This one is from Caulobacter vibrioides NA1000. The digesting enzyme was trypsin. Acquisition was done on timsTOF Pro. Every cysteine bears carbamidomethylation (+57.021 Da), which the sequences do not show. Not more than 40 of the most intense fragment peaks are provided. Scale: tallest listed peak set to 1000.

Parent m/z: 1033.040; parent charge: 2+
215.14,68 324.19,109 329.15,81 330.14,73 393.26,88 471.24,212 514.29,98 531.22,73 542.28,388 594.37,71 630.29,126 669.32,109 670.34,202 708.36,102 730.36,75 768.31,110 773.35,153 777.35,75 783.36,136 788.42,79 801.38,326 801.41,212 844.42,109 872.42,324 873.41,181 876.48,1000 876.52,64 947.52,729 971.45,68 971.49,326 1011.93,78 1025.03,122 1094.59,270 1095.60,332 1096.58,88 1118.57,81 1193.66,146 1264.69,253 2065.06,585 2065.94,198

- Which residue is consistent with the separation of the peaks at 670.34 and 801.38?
  Taking the difference yields 131.04, in agreement with methionine (M), residue mass 131.04.

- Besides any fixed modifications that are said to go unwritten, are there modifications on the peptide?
  Negative.

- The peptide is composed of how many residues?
  Length: 19 residues.

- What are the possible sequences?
  1) ELVEAQMAVFAPGETVVFK (99%)

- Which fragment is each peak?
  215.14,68 [a2] 324.19,109 [b3-18] 329.15,81 [int. EAQ] 330.14,73 [?] 393.26,88 [y3] 471.24,212 [b4] 514.29,98 [a5] 531.22,73 [?] 542.28,388 [b5] 594.37,71 [?] 630.29,126 [?] 669.32,109 [?] 670.34,202 [b6] 708.36,102 [?] 730.36,75 [?] 768.31,110 [?] 773.35,153 [?] 777.35,75 [?] 783.36,136 [b7-18] 788.42,79 [?] 801.38,326 [b7] 801.41,212 [?] 844.42,109 [a8] 872.42,324 [b8] 873.41,181 [?] 876.48,1000 [y8] 876.52,64 [?] 947.52,729 [y9] 971.45,68 [?] 971.49,326 [b9] 1011.93,78 [?] 1025.03,122 [?] 1094.59,270 [y10] 1095.60,332 [y10 M+1] 1096.58,88 [?] 1118.57,81 [b10] 1193.66,146 [y11] 1264.69,253 [y12] 2065.06,585 [prec] 2065.94,198 [?]